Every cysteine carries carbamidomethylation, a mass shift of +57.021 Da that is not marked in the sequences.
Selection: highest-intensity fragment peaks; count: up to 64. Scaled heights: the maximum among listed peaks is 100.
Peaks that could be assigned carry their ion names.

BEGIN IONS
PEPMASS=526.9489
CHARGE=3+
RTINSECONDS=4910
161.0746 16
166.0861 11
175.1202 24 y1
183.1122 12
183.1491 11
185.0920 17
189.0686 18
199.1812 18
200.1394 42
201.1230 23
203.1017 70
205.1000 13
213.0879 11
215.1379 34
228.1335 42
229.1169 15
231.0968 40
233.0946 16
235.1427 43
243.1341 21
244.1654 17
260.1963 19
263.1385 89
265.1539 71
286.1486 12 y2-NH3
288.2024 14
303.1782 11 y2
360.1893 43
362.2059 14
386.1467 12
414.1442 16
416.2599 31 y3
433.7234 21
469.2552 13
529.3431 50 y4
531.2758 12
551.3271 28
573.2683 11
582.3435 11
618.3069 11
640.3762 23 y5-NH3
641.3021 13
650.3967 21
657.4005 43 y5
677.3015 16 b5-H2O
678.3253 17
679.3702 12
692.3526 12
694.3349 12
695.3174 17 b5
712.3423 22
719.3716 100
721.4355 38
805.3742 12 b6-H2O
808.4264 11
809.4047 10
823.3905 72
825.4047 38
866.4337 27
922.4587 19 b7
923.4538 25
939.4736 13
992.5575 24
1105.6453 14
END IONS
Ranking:
* EWHLEQVQLIQR (99%)
Modified residues: none; Calculated monoisotopic mass: 1577.8314 Da; Precursor error: -4.1 ppm; Matched intensity: 16%; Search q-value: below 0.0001; Source protein: Small ribosomal subunit protein mS27 (Mrps27, G3HIT8); Position in protein: 382-393; Species: Cricetulus griseus; Stretches of unproven order: E1-E5, Q6-V7
Likely co-fragmented peptide: IETMLGDVAVAVHPK [z=3] - b2 = 243.13, y2 = 244.17, y5 = 551.33, y6 = 650.40, y7 = 721.44, y10 = 992.56, y11 = 1105.65

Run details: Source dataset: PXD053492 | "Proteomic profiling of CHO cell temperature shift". Species of origin: Cricetulus griseus. The digesting enzyme was trypsin. MS instrument: Orbitrap Eclipse | fragmentation: HCD.